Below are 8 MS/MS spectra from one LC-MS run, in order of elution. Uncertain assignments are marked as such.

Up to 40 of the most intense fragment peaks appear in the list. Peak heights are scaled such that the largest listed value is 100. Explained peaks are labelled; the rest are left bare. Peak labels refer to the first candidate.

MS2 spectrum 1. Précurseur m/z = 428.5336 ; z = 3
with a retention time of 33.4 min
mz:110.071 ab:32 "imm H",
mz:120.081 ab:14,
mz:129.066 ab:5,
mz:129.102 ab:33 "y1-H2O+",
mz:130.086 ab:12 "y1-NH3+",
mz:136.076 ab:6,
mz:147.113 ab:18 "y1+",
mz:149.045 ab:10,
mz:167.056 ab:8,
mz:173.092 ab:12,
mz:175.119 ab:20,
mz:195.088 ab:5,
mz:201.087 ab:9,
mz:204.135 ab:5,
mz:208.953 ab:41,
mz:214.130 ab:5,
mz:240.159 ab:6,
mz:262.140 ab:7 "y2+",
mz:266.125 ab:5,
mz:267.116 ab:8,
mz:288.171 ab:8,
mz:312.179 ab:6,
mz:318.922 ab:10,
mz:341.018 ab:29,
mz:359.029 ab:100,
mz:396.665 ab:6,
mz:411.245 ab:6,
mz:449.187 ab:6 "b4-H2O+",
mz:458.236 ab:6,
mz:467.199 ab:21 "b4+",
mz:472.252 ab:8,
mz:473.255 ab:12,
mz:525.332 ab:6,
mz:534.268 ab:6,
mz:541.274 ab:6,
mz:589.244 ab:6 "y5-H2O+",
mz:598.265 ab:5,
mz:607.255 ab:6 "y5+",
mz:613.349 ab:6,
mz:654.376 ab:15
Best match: NHTNPIETDDK
Confidence in the match: probable, 90%
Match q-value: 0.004

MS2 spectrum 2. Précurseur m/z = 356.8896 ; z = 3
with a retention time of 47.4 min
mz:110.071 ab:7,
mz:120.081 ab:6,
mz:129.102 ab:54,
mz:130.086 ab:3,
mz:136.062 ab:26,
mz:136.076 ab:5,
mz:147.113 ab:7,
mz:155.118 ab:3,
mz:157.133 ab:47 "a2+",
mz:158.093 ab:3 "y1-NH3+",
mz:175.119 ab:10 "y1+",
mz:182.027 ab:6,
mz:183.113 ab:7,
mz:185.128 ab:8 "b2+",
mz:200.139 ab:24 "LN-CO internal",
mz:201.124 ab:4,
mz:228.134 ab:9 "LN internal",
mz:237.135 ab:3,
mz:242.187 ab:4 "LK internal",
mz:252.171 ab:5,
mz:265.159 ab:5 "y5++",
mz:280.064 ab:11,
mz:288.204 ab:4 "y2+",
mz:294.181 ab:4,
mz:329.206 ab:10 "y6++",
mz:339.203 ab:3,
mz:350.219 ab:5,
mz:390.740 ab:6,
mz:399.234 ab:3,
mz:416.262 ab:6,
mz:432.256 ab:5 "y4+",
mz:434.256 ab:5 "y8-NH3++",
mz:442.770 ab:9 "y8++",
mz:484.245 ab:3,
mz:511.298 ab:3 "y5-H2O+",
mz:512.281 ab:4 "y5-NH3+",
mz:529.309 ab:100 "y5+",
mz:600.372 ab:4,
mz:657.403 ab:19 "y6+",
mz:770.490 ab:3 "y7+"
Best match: ALNLKPSGIR
Confidence in the match: confident, 99%
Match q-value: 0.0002

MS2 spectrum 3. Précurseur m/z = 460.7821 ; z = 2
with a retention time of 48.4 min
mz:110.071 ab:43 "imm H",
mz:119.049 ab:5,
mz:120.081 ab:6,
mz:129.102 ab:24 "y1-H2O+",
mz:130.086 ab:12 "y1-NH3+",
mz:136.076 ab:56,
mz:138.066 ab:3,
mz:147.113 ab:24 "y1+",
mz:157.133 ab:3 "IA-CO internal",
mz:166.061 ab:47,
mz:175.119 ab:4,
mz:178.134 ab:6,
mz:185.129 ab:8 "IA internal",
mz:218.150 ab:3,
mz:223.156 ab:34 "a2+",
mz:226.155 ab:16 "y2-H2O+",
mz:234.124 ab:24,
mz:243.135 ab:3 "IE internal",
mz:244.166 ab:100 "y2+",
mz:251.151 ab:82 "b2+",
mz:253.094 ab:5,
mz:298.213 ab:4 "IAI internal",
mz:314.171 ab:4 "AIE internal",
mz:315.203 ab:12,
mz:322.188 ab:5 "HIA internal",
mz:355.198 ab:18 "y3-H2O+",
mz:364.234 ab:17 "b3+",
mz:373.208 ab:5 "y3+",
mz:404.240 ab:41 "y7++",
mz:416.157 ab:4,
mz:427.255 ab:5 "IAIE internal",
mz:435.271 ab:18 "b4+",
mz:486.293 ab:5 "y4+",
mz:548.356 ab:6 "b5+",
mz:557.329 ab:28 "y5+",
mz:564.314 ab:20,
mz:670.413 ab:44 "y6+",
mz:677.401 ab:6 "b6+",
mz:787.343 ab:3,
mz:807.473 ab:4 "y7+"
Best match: IHIAIEPK
Confidence in the match: confident, 99%
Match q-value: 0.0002

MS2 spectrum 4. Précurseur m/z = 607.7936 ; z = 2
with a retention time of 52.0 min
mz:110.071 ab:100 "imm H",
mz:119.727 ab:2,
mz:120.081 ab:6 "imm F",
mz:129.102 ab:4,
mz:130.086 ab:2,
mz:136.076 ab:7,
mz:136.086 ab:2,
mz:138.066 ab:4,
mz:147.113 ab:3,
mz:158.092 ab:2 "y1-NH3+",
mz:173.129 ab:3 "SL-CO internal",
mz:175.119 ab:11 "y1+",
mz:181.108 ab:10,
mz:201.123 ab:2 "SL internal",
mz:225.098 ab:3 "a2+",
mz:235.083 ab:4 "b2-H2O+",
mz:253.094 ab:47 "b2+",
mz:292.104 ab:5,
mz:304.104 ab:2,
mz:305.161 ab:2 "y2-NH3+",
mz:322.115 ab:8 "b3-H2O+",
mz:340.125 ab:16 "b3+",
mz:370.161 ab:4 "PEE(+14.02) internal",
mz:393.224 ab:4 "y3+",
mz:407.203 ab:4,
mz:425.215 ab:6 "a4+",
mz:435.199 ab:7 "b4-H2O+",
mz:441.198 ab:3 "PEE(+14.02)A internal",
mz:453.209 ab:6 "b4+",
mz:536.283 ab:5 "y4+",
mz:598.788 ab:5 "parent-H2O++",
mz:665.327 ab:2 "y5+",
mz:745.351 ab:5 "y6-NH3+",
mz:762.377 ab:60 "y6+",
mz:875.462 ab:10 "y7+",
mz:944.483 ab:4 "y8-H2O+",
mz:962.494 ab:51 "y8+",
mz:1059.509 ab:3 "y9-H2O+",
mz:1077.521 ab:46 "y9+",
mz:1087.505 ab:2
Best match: HDSLPEE(+14.02)AFR
Confidence in the match: probable, 85%
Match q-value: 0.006

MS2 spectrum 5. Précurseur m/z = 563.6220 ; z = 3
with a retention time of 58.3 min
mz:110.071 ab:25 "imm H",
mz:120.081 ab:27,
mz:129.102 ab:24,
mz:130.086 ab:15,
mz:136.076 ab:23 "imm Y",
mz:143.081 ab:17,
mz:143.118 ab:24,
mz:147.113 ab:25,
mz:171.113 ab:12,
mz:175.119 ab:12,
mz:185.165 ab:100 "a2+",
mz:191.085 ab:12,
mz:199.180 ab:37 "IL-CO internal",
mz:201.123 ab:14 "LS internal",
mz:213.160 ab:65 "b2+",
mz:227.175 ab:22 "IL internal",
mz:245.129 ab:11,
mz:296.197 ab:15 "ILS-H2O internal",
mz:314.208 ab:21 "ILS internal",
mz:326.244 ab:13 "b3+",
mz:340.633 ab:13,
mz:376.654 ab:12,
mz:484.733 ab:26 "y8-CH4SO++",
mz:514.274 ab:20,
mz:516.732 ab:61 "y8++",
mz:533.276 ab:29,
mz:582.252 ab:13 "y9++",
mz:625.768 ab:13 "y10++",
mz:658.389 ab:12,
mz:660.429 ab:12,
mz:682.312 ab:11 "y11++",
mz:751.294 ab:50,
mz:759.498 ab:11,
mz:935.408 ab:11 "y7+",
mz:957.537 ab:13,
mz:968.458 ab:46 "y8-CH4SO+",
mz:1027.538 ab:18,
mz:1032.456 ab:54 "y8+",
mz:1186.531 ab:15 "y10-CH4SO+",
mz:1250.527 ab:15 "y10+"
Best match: IVILSMPM(+15.99)SRPEHY
Confidence in the match: probable, 90%
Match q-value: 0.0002

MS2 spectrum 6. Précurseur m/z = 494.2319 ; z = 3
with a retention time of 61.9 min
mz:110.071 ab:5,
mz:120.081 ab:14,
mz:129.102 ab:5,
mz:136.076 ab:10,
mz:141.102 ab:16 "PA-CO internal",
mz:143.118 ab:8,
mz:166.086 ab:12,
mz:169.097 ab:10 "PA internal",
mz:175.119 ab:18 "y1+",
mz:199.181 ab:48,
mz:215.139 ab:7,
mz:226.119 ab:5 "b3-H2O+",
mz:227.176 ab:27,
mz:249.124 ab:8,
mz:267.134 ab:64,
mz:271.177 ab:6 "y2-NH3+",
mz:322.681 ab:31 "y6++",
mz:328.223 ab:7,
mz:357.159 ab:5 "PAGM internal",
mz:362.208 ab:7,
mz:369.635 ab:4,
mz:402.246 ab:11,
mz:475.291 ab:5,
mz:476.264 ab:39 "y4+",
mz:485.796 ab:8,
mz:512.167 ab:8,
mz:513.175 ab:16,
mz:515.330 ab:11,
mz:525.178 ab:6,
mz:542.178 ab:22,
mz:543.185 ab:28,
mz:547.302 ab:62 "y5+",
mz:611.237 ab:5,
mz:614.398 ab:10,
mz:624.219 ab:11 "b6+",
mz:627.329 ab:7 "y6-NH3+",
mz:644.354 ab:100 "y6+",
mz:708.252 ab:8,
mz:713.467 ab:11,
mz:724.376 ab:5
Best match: GSVVEVNVPAGMLR, carrying an iron(III) ion in place of three protons (+52.911 Da) at an undetermined site
Confidence in the match: possible, 40%

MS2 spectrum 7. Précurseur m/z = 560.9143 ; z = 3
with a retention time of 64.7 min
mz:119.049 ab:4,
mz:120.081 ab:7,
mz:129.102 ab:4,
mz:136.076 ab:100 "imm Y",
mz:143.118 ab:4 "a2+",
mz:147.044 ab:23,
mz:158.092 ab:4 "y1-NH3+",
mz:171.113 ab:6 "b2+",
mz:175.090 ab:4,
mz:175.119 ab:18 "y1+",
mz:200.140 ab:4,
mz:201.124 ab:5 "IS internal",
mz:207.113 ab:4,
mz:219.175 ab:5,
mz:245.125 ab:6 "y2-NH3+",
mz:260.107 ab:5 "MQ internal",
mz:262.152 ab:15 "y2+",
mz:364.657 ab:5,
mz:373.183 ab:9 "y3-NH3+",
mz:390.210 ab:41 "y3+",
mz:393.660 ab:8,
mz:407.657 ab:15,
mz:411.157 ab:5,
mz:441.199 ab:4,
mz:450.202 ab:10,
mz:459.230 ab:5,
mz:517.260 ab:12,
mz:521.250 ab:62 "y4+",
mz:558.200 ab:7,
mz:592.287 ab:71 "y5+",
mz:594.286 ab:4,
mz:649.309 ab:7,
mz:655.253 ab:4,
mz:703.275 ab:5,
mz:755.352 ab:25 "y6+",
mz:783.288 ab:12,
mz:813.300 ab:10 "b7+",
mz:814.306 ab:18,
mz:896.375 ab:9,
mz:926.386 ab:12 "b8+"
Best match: LGISYPEIYAMQSR, carrying an iron(III) ion in place of three protons (+52.911 Da) at an undetermined site
Confidence in the match: probable, 90%

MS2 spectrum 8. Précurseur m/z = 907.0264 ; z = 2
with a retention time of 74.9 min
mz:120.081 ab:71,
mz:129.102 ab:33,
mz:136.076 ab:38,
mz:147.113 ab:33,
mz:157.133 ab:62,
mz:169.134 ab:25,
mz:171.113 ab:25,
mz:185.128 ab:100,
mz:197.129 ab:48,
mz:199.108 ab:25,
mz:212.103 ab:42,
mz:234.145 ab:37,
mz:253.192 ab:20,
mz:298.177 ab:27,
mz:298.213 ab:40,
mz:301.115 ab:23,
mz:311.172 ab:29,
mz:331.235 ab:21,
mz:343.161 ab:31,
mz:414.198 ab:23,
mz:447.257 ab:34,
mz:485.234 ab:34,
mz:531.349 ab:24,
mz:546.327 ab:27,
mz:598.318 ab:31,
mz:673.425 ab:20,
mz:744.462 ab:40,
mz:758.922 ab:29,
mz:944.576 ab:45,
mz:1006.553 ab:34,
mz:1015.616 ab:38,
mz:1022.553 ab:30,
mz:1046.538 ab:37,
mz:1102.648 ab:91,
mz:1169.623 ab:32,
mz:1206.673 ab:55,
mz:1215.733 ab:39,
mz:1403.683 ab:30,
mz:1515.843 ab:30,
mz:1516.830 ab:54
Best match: not identified

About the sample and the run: Organism of origin: Dehalobacter restrictus. Digest: trypsin. The instrument was Orbitrap Exploris 480, and the fragmentation method was HCD.